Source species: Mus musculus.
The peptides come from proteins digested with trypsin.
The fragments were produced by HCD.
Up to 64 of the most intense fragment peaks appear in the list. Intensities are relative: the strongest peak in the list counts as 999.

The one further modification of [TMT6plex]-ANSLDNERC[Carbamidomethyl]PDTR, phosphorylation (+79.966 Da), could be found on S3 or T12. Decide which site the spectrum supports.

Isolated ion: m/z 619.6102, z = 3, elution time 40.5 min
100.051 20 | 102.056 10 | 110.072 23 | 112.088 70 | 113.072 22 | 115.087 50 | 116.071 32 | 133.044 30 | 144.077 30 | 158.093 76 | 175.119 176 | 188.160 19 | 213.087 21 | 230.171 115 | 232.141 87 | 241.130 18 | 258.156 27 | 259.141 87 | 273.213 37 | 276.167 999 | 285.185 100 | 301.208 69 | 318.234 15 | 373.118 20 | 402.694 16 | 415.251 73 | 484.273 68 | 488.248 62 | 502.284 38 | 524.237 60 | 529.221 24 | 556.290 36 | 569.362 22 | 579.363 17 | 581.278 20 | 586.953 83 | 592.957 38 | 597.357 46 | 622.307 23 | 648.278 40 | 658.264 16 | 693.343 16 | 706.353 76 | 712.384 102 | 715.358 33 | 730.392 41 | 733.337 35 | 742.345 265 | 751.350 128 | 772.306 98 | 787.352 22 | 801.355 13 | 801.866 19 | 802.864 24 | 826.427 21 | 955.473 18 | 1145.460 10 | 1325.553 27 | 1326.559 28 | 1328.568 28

When tested against y2 at 276.167, y4 at 488.248 and y8^2+ at 524.237, the placement at S3 holds and the placement at T12 does not. The peptide is [TMT6plex]-ANS[Phospho]LDNERC[Carbamidomethyl]PDTR; the site is S3.

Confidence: 0.99
Assigned peaks: 276.167 [y2], 742.345 [b11-H3PO4^2+], 175.119 [y1], 230.171 [tag ion], 712.384 [b5-H3PO4], 259.141 [y2-NH3], 586.953 [precursor-H3PO4^3+], 158.093 [y1-NH3], 415.251 [b2], 112.088 [Imm-R-NH3], 301.208 [b1], 484.273 [b3-H3PO4], 488.248 [y4], 524.237 [y8^2+], 597.357 [b4-H3PO4], 648.278 [y5], 273.213 [a1], 556.290 [b8-H3PO4^2+], 133.044 [Imm-C(cam)], 258.156 [y2-H2O], 529.221 [internal RC[Carbamidomethyl]PD], 787.352 [y6-NH3], 826.427 [b6-H3PO4], 213.087 [internal PD], 373.118 [internal C[Carbamidomethyl]PD], 955.473 [b7-H3PO4], 402.694 [y6^2+], 102.056 [Imm-E], 1145.460 [y9-NH3]